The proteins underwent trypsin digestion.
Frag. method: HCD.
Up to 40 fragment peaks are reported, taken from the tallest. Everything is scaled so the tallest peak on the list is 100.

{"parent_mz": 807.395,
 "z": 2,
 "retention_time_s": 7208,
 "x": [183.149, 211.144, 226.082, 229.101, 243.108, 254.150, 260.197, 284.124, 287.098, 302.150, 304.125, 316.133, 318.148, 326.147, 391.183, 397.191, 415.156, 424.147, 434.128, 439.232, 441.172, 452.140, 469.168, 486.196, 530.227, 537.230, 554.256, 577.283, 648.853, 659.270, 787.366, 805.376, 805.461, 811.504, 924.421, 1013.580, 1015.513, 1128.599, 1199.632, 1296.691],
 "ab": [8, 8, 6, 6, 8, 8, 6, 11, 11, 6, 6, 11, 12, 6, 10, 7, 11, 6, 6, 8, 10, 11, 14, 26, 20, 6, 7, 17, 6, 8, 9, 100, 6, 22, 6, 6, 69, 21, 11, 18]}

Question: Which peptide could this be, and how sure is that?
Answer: DGNQALPIPMSVDEK - firm

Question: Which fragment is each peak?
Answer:
- y7, 805.38
- y9, 1015.51
- b5, 486.20
- y10, 1128.60
- int PMSVD, 530.23
- y5, 577.28
- b5-NH3, 469.17
- int MSV, 318.15
- int PMS, 316.13
- b4, 415.16
- b3, 287.10
- y11, 1199.63
- y3, 391.18
- y7-H2O, 787.37
- int NQ, 243.11
- int LP-CO, 183.15
- int PMSVDE, 659.27
- int LP, 211.14
- int PM, 229.10

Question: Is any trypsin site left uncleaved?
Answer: There are none.